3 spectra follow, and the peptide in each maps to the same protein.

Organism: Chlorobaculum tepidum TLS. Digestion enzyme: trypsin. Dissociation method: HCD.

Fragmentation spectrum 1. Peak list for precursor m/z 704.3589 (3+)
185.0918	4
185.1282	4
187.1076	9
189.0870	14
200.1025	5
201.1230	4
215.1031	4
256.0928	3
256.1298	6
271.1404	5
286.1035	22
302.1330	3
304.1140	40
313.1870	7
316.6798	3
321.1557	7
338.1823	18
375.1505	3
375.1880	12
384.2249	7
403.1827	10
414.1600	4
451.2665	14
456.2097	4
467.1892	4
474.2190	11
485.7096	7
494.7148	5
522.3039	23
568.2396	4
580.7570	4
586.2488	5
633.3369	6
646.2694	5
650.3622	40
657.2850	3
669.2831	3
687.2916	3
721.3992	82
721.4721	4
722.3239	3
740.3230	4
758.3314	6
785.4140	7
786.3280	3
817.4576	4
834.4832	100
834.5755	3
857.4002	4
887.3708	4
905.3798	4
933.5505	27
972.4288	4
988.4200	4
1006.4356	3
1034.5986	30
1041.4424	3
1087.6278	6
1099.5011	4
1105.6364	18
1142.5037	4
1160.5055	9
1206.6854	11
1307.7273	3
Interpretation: TSDVAGDGTTTATVLAQAIYR
How sure: firm, 99%
Alternative assignments: none
Peaks accounted for:
185.0918	4	n/a
185.1282	4	int LA
187.1076	9	int DV-CO
189.0870	14	b2
200.1025	5	int AQ
201.1230	4	int TV
215.1031	4	int DV
256.0928	3	n/a
256.1298	6	n/a
271.1404	5	int AQA
286.1035	22	b3-H2O
302.1330	3	int SDV
304.1140	40	b3
313.1870	7	int LAQ
316.6798	3	n/a
321.1557	7	y2-NH3
338.1823	18	y2
375.1505	3	int DGTT
375.1880	12	a4
384.2249	7	int LAQA
403.1827	10	b4
414.1600	4	n/a
451.2665	14	y3
456.2097	4	b5-H2O
467.1892	4	n/a
474.2190	11	b5
485.7096	7	n/a
494.7148	5	n/a
522.3039	23	y4
568.2396	4	n/a
580.7570	4	n/a
586.2488	5	n/a
633.3369	6	y5-NH3
646.2694	5	b7
650.3622	40	y5
657.2850	3	n/a
669.2831	3	n/a
687.2916	3	n/a
721.3992	82	y6
721.4721	4	n/a
722.3239	3	n/a
740.3230	4	n/a
758.3314	6	n/a
785.4140	7	n/a
786.3280	3	b9-H2O
817.4576	4	y7-NH3
834.4832	100	y7
834.5755	3	n/a
857.4002	4	n/a
887.3708	4	b10-H2O
905.3798	4	b10
933.5505	27	y8
972.4288	4	n/a
988.4200	4	b11-H2O
1006.4356	3	b11
1034.5986	30	y9
1041.4424	3	n/a
1087.6278	6	y10-H2O
1099.5011	4	n/a
1105.6364	18	y10
1142.5037	4	n/a
1160.5055	9	b13-H2O
1206.6854	11	y11
1307.7273	3	y12

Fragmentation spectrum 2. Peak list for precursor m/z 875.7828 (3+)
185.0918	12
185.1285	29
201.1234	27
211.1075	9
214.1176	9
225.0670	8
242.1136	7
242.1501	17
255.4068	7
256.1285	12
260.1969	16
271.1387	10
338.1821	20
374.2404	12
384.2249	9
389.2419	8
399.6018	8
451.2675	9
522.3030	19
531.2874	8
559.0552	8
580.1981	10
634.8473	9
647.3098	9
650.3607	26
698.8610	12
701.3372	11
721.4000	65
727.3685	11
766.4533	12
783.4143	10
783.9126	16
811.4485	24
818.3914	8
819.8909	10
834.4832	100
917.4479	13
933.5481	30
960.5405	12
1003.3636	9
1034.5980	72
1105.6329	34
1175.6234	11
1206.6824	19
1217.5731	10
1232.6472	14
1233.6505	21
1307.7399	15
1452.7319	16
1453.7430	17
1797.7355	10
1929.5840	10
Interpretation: EVASKTSDVAGDGTTTATVLAQAIYR
How sure: firm, 99%
Alternative assignments: none
Peaks accounted for:
185.0918	12	n/a
185.1285	29	int LA
201.1234	27	a2
211.1075	9	b2-H2O
214.1176	9	n/a
225.0670	8	n/a
242.1136	7	n/a
242.1501	17	n/a
255.4068	7	n/a
256.1285	12	n/a
260.1969	16	n/a
271.1387	10	int AQA
338.1821	20	y2
374.2404	12	n/a
384.2249	9	int LAQA
389.2419	8	n/a
399.6018	8	n/a
451.2675	9	y3
522.3030	19	y4
531.2874	8	n/a
559.0552	8	n/a
580.1981	10	n/a
634.8473	9	n/a
647.3098	9	n/a
650.3607	26	y5
698.8610	12	n/a
701.3372	11	b15-H2O^2
721.4000	65	y6
727.3685	11	n/a
766.4533	12	n/a
783.4143	10	n/a
783.9126	16	n/a
811.4485	24	n/a
818.3914	8	b8
819.8909	10	n/a
834.4832	100	y7
917.4479	13	b9
933.5481	30	y8
960.5405	12	n/a
1003.3636	9	n/a
1034.5980	72	y9
1105.6329	34	y10
1175.6234	11	n/a
1206.6824	19	y11
1217.5731	10	b13
1232.6472	14	n/a
1233.6505	21	n/a
1307.7399	15	y12
1452.7319	16	n/a
1453.7430	17	n/a
1797.7355	10	n/a
1929.5840	10	n/a

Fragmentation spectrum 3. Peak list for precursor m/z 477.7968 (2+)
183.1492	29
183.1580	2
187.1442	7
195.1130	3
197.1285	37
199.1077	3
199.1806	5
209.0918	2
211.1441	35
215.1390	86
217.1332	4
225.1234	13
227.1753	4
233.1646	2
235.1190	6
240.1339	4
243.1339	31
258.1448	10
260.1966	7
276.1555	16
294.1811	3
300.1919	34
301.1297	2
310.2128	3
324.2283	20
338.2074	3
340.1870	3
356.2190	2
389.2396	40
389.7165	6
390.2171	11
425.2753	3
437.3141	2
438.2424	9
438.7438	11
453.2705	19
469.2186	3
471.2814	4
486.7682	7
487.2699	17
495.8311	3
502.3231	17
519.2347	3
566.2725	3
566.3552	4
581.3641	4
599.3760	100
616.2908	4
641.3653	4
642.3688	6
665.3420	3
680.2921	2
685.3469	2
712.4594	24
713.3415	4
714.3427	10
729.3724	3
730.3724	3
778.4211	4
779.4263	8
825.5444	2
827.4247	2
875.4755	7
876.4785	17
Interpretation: ELLPILEK
How sure: firm, 99%
Alternative assignments: none
Peaks accounted for:
183.1492	29	int LP-CO
183.1580	2	n/a
187.1442	7	n/a
195.1130	3	n/a
197.1285	37	n/a
199.1077	3	n/a
199.1806	5	int LL-CO
209.0918	2	n/a
211.1441	35	int LP
215.1390	86	a2
217.1332	4	n/a
225.1234	13	b2-H2O
227.1753	4	int LL
233.1646	2	n/a
235.1190	6	n/a
240.1339	4	n/a
243.1339	31	b2
258.1448	10	y2-H2O
260.1966	7	n/a
276.1555	16	y2
294.1811	3	n/a
300.1919	34	y5^2
301.1297	2	n/a
310.2128	3	n/a
324.2283	20	int LLP
338.2074	3	b3-H2O
340.1870	3	n/a
356.2190	2	b3
389.2396	40	y3
389.7165	6	n/a
390.2171	11	n/a
425.2753	3	a4
437.3141	2	int LLPI
438.2424	9	n/a
438.7438	11	n/a
453.2705	19	b4
469.2186	3	n/a
471.2814	4	n/a
486.7682	7	n/a
487.2699	17	n/a
495.8311	3	n/a
502.3231	17	y4
519.2347	3	n/a
566.2725	3	n/a
566.3552	4	b5
581.3641	4	y5-H2O
599.3760	100	y5
616.2908	4	n/a
641.3653	4	n/a
642.3688	6	n/a
665.3420	3	n/a
680.2921	2	n/a
685.3469	2	n/a
712.4594	24	y6
713.3415	4	n/a
714.3427	10	n/a
729.3724	3	n/a
730.3724	3	n/a
778.4211	4	n/a
779.4263	8	n/a
825.5444	2	y7
827.4247	2	n/a
875.4755	7	n/a
876.4785	17	n/a

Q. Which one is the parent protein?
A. Chaperonin GroEL (groEL, Q8KF02).

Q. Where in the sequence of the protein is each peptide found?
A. EVASKTSDVAGDGTTTATVLAQAIYR (76-101), TSDVAGDGTTTATVLAQAIYR (81-101), ELLPILEK (232-239).

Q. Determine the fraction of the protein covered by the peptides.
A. The peptides cover 34 of the 545 residues, i.e. 6%.